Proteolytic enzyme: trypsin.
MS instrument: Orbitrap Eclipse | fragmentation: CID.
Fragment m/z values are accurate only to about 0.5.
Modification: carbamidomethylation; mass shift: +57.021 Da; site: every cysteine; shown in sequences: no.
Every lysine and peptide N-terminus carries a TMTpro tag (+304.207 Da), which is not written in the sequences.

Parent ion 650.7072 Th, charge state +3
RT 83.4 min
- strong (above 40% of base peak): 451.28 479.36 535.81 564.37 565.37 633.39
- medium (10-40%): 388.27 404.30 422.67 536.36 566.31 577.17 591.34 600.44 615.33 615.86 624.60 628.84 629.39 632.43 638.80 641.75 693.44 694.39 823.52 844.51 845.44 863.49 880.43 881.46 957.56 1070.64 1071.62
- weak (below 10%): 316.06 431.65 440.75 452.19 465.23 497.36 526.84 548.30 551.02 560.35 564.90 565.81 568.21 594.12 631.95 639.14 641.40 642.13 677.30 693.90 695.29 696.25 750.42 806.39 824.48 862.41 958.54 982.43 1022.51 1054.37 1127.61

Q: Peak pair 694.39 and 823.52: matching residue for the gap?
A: Gap 129.13: glutamate (E), residue mass 129.04.

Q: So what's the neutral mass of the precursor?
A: First m/z − 1.00728, then × 3: 1949.100 Da.

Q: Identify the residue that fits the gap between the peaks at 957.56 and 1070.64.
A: The interval measures 113.08 and matches leucine or isoleucine (L/I), residue mass 113.08.

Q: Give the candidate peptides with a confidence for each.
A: {"VPVEDLLGEENK": 0.99}

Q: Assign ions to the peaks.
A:
m/z 479.36: b6^2
m/z 535.81: b7^2
m/z 565.37: y2
m/z 564.37: b8^2
m/z 451.28: y1
m/z 694.39: y3
m/z 880.43: y5
m/z 844.51: b5
m/z 628.84: b9^2
m/z 1070.64: b7
m/z 404.30: b1
m/z 957.56: b6
m/z 693.44: b10^2
m/z 863.49: y5-NH3
m/z 1071.62: b7+i
m/z 881.46: y5+i
m/z 600.44: b3
m/z 823.52: y4
m/z 845.44: b5+i
m/z 958.54: b6+i
m/z 497.36: y6^2
m/z 1127.61: b8
m/z 862.41: y5-H2O
m/z 440.75: y5^2
m/z 677.30: y3-NH3
m/z 548.30: y2-NH3
m/z 695.29: y3+i
m/z 526.84: b7-H2O^2
m/z 452.19: y1+i
m/z 750.42: b11^2
m/z 824.48: y4+i
m/z 806.39: y4-NH3

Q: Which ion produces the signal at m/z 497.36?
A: The ion y6^2 accounts for m/z 497.36: the last 6 residues (LGEENK), charge 2+.